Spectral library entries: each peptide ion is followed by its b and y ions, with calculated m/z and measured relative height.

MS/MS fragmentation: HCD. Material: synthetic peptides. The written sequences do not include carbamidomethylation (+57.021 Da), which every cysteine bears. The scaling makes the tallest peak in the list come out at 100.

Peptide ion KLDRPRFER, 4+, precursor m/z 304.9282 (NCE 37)
175.119	100	y_1
226.119	6	y_3++
287.500	52	y_6+++
304.162	28	y_2
325.842	14	y_7+++
352.696	100	y_5++
363.537	32	y_8+++
430.746	3	y_6++
451.230	46	y_3
704.384	6	y_5

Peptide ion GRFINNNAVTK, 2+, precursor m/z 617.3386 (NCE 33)
147.113	42	y_1
214.130	8	b_2
248.160	100	y_2
347.229	17	y_3
351.688	6	b_6++
361.198	4	b_3
408.709	43	b_7++
418.266	7	y_4
444.228	43	b_8++
474.282	14	b_4
493.762	1	b_9++
532.309	2	y_5
544.286	8	b_10++
588.325	16	b_5
646.352	3	y_6
702.368	31	b_6
760.395	6	y_7
816.411	45	b_7
873.479	3	y_8
887.448	89	b_8
986.517	52	b_9
1020.547	4	y_9
1087.564	13	b_10

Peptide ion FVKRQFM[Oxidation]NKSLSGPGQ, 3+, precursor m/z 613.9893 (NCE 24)
147.076	80	y_1
204.098	7	y_2
247.144	8	b_2
301.151	30	y_3
358.172	20	y_4
445.204	8	y_5
477.255	5	b_7++
534.276	3	b_8++
598.324	10	b_9++
641.840	3	b_10++
698.382	14	b_11++
733.364	12	y_13++
741.898	30	b_12++
770.409	56	b_13++
797.412	33	y_14++
818.935	6	b_14++
846.946	5	y_15++
847.446	100	b_15++
887.458	3	y_9

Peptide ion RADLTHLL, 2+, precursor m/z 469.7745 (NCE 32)
132.102	3	y_1
242.150	2	y_4++
245.186	14	y_2
343.172	15	b_3
347.685	100	b_6++
382.245	5	y_3
404.227	16	b_7++
456.257	10	b_4
557.304	99	b_5
694.363	66	b_6
807.447	1	b_7

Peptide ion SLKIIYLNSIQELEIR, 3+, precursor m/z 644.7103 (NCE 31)
175.119	12	y_1
201.123	8	b_2
265.668	1	y_4++
288.203	14	y_2
329.218	4	b_3
359.729	2	b_6++
394.219	3	y_6++
416.271	2	b_7++
417.246	18	y_3
442.302	13	b_4
450.761	7	y_7++
473.292	3	b_8++
516.808	8	b_9++
530.330	28	y_4
555.386	18	b_5
659.372	47	y_5
718.450	24	b_6
787.431	100	y_6
831.534	17	b_7
900.515	33	y_7
945.577	5	b_8
987.547	12	y_8
1032.609	11	b_9
1101.590	7	y_9
1145.693	1	b_10

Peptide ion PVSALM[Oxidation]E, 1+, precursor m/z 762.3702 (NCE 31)
197.128	30	b_2
284.160	36	b_3
295.096	83	y_2
355.198	100	b_4
408.180	39	y_3
468.282	55	b_5
566.249	12	y_5
615.317	12	b_6

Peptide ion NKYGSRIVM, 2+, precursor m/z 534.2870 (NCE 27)
150.058	4	y_1
243.145	20	b_2
249.127	2	y_2
406.208	16	b_3
410.227	3	b_7++
459.761	18	b_8++
477.265	14	y_8++
605.344	3	y_5
662.365	45	y_6
819.447	3	b_7
825.429	100	y_7
918.516	2	b_8